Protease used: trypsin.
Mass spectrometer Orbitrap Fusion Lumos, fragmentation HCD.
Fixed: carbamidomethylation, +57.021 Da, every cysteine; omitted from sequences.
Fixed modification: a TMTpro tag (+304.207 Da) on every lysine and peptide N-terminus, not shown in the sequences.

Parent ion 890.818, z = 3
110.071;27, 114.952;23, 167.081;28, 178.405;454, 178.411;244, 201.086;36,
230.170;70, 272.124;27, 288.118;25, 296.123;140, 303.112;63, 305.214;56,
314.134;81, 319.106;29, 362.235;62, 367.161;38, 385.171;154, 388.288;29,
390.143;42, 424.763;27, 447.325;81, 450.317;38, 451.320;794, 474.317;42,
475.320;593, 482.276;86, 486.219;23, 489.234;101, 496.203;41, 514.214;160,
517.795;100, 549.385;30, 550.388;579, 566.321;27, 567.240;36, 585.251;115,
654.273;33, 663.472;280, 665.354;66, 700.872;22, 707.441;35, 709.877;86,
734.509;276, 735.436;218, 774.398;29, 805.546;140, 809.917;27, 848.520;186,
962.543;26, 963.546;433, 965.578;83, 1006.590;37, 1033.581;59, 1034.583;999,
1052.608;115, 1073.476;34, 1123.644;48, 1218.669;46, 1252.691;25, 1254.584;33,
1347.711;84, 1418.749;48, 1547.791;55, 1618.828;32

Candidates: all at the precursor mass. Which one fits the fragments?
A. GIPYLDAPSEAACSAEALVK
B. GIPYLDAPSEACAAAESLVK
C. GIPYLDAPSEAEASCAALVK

Candidate C. Matched b and y ions per candidate: 14 for A, 13 for B and 20 for C.

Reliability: firm
Annotation: 201.09 = int EA, 272.12 = int AEA, 288.12 = int SEA, 296.12 = int PSE-H2O, 303.11 = int CAA, 305.21 = cleaved tag, 314.13 = int PSE, 319.11 = int ASC, 362.24 = b1, 385.17 = int APSE, 390.14 = int ASCA, 447.33 = a2, 451.32 = y1, 475.32 = b2, 489.23 = int PYLD, 514.21 = int PSEAE, 550.39 = y2, 585.25 = int PSEAEA, 663.47 = y3, 707.44 = a4, 734.51 = y4, 735.44 = b4, 805.55 = y5, 809.92 = y13-H2O^2, 848.52 = b5, 963.55 = b6, 965.58 = y6, 1006.59 = a7, 1034.58 = b7, 1052.61 = y7, 1123.64 = y8, 1218.67 = b9, 1252.69 = y9, 1347.71 = b10, 1418.75 = b11, 1547.79 = b12, 1618.83 = b13